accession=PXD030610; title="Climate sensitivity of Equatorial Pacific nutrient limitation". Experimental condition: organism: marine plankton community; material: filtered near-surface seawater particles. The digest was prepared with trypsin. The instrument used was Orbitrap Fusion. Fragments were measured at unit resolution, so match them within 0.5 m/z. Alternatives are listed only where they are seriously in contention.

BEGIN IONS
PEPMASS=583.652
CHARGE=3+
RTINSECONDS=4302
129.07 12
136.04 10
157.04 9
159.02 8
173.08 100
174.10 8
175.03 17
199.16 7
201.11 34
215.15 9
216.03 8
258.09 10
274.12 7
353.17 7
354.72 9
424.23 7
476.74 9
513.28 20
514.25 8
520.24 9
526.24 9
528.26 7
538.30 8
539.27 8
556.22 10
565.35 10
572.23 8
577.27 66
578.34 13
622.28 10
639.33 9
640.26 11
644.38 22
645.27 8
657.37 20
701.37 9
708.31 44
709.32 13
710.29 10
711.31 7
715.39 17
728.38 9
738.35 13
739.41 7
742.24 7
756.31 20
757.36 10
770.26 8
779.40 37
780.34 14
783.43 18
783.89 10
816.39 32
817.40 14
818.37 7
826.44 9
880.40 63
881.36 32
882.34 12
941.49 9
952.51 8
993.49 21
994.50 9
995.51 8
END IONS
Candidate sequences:
  TVGLATNVLTAMGM[+15.9949]VVR (99%)
Mods: oxidation on M14
Chemical formula: C74H133N21O23S2
Monoisotopic mass: 1747.9325 Da
Cleavages seen: 11 of 16
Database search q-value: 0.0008
Precursor neutral mass: 1747.934 Da
Identified fragments: y1+ = 175.03 | y2+ = 274.12 | y4+ = 520.24 | y5+ = 577.27 | y6+ = 708.31 | y6++ = 354.72 | y7+ = 779.40 | y8+ = 880.40 | y9+ = 993.49 | b2+ = 201.11 | b3+ = 258.09 | b7+ = 657.37 | b8+ = 756.31 | y1-H2O+ = 157.04 | b4-H2O+ = 353.17 | b5-H2O+ = 424.23 | b7-H2O+ = 639.33 | b7-NH3+ = 640.26 | b10-H2O+ = 952.51 | b10-H2O++ = 476.74 | a2+ = 173.08 | b15++ or b8-H2O+ = 738.35 | y5+ isotope = 578.34 | y6+ isotope = 709.32 | b8+ isotope = 757.36 | y7+ isotope = 780.34 | y8+ isotope = 881.36 | y9+ isotope = 994.50